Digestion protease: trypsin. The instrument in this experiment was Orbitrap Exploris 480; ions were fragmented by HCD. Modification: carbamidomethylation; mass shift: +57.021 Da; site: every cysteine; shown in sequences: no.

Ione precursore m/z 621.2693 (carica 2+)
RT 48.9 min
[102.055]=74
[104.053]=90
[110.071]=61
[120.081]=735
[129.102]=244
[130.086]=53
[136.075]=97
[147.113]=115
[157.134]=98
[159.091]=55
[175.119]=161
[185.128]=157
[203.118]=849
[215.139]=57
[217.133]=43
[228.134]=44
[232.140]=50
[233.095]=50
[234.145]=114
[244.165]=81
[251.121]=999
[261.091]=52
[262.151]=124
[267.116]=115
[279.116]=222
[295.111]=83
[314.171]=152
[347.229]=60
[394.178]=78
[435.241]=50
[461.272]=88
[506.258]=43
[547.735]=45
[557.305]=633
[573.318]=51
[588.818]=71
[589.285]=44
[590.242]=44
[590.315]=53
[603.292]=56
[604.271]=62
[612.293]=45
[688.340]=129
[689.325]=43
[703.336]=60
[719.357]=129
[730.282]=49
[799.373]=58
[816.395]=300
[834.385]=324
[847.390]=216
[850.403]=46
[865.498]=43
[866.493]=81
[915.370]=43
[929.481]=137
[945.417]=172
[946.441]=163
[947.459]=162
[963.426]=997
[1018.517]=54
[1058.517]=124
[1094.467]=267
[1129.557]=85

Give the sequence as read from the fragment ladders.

A neutral mass of 1240.524 Da follows from the precursor at m/z 621.2693 with charge 2+.

We read the y series from the C-terminus, starting from water plus a proton (19.018):
y1 147.113: +128.095 = K
y2 234.145: +87.032 = S
y3 347.229: +113.084 = L/I
y4 461.272: +114.043 = N
y5 590.315: +129.043 = E
y6 719.357: +129.042 = E
y7 834.385: +115.028 = D
y8 963.426: +129.041 = E
y9 1094.467: +131.041 = M
From the last y ion to the whole peptide (MH+): 147.06 = F

The matching peptide is FMEDEENLSK; 1240.528 Da is its calculated mass. Note that the steps do not separate L from I.

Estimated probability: 0.99
Assigned peaks:
147.113  y1 +K
234.145  y2 +S
347.229  y3 +L
461.272  y4 +N
590.315  y5 +E
719.357  y6 +E
834.385  y7 +D
963.426  y8 +E
1094.467  y9 +M
547.735  y9++
279.116  b2 +FM
129.102  y1-H2O
130.086  y1-NH3
945.417  y8-H2O
251.121  a2
228.134  int. NL
233.095  int. ME-CO
261.091  int. ME
102.055  Imm-E
104.053  Imm-M
120.081  Imm-F
Another precursor seems to contribute: IAEIQDNNIGR, charge 2, m/z 621.83; its peaks: y1 175.119, b2 185.128, y2 232.140, b3 314.171, y6 688.340, y7 816.395, y8 929.481, y9 1058.517, y10 1129.557